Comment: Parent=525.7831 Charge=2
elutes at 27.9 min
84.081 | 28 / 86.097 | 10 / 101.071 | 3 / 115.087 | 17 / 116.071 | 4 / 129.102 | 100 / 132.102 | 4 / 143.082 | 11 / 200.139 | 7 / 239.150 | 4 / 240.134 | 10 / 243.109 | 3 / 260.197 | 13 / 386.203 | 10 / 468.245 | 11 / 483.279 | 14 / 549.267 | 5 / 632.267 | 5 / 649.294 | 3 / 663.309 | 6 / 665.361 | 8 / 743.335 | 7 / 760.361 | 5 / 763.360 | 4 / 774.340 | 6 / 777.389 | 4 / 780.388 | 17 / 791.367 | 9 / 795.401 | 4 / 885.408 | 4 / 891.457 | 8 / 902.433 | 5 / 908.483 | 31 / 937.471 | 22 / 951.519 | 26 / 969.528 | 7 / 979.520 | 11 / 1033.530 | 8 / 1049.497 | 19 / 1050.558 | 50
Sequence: AAKDYNQKL
Confidence: 0.99
Calculated monoisotopic mass: 1049.5506 Da; Precursor error: +1.0 ppm; Bonds covered: 8 of 8; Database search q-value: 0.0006; From protein: DDB1- and CUL4-associated factor 13 (DCAF13, Q9NV06); Protein's organism: Homo sapiens; Observed mass: 1049.552 Da; Order not shown by the fragments: none
Explained peaks:
1050.558 parent
908.483 y7
84.081 imm K-NH3
780.388 y6
115.087 a2
260.197 y2
979.520 y8
143.082 b2
386.203 b4
86.097 imm L/I
791.367 b7
891.457 y7-NH3
665.361 y5
663.309 b6
774.340 b7-NH3
549.267 b5
902.433 b8-NH3
132.102 y1
763.360 y6-NH3
101.071 imm Q

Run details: Species listed for the study: Homo sapiens and Human immunodeficiency virus 1. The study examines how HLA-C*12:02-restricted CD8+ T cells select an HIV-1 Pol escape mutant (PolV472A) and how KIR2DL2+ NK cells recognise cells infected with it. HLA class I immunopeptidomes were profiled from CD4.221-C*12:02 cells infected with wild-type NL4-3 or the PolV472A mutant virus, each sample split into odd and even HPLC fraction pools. Sample details: strain: CD4.221-C*12:02; material: B lymphoblastoid cells; treatment: HIV-1 NL4-3 PolV472A infection; genotype: virus Pol V472A mutant; time: 3 days post infection; extract: HLA class I peptides (W6/32 immunoprecipitation); fraction: odd fraction pool. The peptides were analyzed without enzymatic digestion. Spectrometer: Q Exactive HF.